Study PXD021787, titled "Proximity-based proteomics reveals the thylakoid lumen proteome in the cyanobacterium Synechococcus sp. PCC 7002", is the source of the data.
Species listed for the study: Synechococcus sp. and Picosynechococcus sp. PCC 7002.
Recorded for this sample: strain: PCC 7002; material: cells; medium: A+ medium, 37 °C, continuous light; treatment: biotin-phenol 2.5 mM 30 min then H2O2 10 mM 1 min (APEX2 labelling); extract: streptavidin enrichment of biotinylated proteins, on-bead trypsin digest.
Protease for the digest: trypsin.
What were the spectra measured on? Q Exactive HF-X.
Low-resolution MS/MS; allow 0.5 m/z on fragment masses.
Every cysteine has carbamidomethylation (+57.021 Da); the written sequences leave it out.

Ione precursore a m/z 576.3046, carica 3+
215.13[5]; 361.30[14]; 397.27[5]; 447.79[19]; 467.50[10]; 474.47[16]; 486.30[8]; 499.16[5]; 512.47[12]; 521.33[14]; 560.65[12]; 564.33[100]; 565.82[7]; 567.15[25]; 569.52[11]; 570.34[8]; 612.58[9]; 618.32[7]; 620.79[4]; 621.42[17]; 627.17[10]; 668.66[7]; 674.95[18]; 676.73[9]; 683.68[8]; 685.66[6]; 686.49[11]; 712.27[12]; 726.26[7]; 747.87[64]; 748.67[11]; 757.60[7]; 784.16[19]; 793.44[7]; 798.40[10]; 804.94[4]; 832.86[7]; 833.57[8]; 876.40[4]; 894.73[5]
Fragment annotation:
- 361.30: y3 +SVR
- 474.47: y4 +I
- 621.42: y5 +F
- 793.44: y7 +N(deam)G
- 397.27: y7(2+)
- 447.79: y8(2+) +T
- 521.33: y9(2+) +F
- 215.13: b2 +LT
- 486.30: b5 +AAE
- 686.49: b7 +SL
- 833.57: b8 +F
- 512.47: y9-H2O(2+)
- 612.58: y11-H2O(2+)
- 747.87: y14-H2O(2+)
- 674.95: b13-H2O(2+)
Top candidate: LTAAESLFTN(deam)GFISVR
Chance of being right: 0.98
Error: -1.0 ppm
Intensity explained: 42%
Cleavages seen: 8 of 15
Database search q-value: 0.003
Order not shown by the fragments: L1-T2, A3-E5, S6-L7, N10-G11, S14-R16